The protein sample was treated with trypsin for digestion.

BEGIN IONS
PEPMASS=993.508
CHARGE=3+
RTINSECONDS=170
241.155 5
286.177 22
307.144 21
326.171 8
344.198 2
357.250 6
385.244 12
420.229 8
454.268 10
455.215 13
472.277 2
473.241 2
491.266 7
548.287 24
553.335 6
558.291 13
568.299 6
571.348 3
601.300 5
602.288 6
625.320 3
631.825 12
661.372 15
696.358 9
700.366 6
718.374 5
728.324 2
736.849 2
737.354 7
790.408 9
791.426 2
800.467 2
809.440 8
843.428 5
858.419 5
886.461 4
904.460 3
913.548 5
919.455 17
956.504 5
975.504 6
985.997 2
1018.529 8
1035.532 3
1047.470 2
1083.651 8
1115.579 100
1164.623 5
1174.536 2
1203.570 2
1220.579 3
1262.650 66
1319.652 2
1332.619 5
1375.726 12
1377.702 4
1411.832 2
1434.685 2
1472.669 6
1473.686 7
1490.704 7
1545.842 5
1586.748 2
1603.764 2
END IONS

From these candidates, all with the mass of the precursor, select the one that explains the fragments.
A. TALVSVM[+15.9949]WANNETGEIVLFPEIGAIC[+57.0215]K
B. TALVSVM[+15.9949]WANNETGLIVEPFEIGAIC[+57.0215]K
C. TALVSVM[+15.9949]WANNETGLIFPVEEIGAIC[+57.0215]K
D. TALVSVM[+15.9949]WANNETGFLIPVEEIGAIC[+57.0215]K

Candidate C.

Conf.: almost certain
Fragment matches:
286.177,b3
307.144,y2
326.171,PVE internal
344.198,FPV internal
357.250,a4
385.244,b4
420.229,y3
454.268,b5-H2O
455.215,PVEE internal
472.277,b5
473.241,FPVE internal
491.266,y4
548.287,y5
553.335,b6-H2O
558.291,y10++
568.299,PVEEI internal
571.348,b6
625.320,PVEEIG internal
631.825,y11++
661.372,y6
700.366,b7-H2O
718.374,b7
790.408,y7
886.461,b8-H2O
904.460,b8
919.455,y8
975.504,b9
1018.529,y9
1115.579,y10
1203.570,b11
1262.650,y11
1332.619,b12
1375.726,y12
1472.669,b14-H2O
1473.686,b14-NH3
1490.704,b14
1545.842,y14
1586.748,b15-NH3
1603.764,b15